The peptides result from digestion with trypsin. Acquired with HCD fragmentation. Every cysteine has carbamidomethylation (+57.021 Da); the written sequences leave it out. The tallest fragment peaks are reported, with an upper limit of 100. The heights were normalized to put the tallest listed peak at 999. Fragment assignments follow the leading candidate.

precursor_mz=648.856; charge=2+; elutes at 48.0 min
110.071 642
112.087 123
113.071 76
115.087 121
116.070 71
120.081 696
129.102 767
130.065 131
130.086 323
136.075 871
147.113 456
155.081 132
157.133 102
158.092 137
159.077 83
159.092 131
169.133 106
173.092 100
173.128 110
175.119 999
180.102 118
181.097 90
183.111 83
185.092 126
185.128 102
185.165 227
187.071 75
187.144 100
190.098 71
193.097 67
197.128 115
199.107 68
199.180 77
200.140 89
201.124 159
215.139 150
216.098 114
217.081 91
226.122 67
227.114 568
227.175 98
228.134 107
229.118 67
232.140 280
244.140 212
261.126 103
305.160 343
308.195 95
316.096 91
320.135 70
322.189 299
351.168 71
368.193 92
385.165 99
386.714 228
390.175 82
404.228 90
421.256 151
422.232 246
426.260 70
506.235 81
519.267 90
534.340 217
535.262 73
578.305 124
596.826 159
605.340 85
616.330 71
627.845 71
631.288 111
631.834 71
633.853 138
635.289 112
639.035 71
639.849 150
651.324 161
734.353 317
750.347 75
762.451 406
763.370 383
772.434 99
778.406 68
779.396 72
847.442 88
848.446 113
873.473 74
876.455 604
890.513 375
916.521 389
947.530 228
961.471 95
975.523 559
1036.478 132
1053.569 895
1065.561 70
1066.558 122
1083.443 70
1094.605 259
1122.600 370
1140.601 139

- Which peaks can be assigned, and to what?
  175.119 is y1; 322.189 is y2; 421.256 is y3; 534.340 is y4; 762.451 is y6; 890.513 is y7; 1053.569 is y8; 605.340 is y9²⁺; 244.140 is b2; 535.262 is b4; 763.370 is b6; 876.455 is b7; 975.523 is b8; 1122.600 is b9; 158.092 is y1-NH3; 305.160 is y2-NH3; 404.228 is y3-NH3; 873.473 is y7-NH3; 596.826 is y9-NH3²⁺; 227.114 is b2-NH3; 390.175 is b3-NH3; 947.530 is a8; 1094.605 is a9; 639.849 is parent-H2O²⁺; 199.180 is internal-IL-CO; 201.124 is internal-DI-CO; 227.175 is internal-IL; 229.118 is internal-DI; 112.087 is immonium R-NH3; 120.081 is immonium F; 136.075 is immonium Y

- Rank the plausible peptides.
  - SRYQDILVFR, 0.99

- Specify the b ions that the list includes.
  b2, b4, b6, b7, b8 and b9.

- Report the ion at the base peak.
  m/z 175.119 = y1; the last residue (R), charge 1+.

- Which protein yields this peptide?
  Spermidine synthase (SRM, P19623, Homo sapiens), residues 46 to 55; the same sequence is also encoded elsewhere (other genes: 1).